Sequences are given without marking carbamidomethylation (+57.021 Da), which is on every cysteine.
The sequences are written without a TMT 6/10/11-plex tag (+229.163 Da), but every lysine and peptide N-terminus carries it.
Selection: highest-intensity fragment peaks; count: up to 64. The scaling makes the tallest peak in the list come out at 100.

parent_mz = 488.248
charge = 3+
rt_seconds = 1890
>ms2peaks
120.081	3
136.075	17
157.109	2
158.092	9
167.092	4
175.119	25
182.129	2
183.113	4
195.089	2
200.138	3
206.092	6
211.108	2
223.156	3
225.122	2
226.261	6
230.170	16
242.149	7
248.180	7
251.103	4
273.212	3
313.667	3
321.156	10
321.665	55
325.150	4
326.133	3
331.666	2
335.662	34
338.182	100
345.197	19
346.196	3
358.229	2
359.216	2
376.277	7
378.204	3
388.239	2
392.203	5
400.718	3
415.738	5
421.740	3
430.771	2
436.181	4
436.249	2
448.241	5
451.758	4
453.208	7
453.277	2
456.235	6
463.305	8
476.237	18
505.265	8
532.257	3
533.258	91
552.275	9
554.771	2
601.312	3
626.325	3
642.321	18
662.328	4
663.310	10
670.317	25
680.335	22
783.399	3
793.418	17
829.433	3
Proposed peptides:
- DMGHLQVDYR (99%)
Formula: C60[13C]4H100N17[15N]O19S
Monoisotopic mass: 1461.7237 Da
Explained intensity: 75%
Cleavages seen: 9 of 9
Protein: Cysteine-rich motor neuron 1 protein (CRIM1, Q9NZV1)
Residues: 916-925
Protein's organism: Homo sapiens
Order taken from the database: none
Ions assigned: imm(Y) 136.075 | y1-H2O 157.109 | y1-NH3 158.092 | internal-GH-CO 167.092 | y1 175.119 | internal-GH 195.089 | tag ion 230.170 | internal-LQ 242.149 | y2-NH3 321.156 | y5-H2O++ 331.666 | b4++ 335.662 | y2 338.182 | b1 345.197 | b5++ 392.203 | y3-NH3 436.181 | a2 448.241 | y3 453.208 | b6++ 456.235 | b2 476.237 | a3 505.265 | b3 533.258 | y4 552.275 | b8-NH3++ 554.771 | a4 642.321 | y5-H2O 662.328 | y5-NH3 663.310 | b4 670.317 | y5 680.335 | b5 783.399 | y6 793.418

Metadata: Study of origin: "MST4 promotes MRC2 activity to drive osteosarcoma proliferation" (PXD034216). The sample was obtained from Homo sapiens. Experimental condition: strain: SaOS-2; material: osteosarcoma cells; tmt mix: MST4 overexpression and empty vector control, three replicates each. Digestion: trypsin. The peptide ions were fragmented by HCD; the mass spectrometer was Orbitrap Fusion.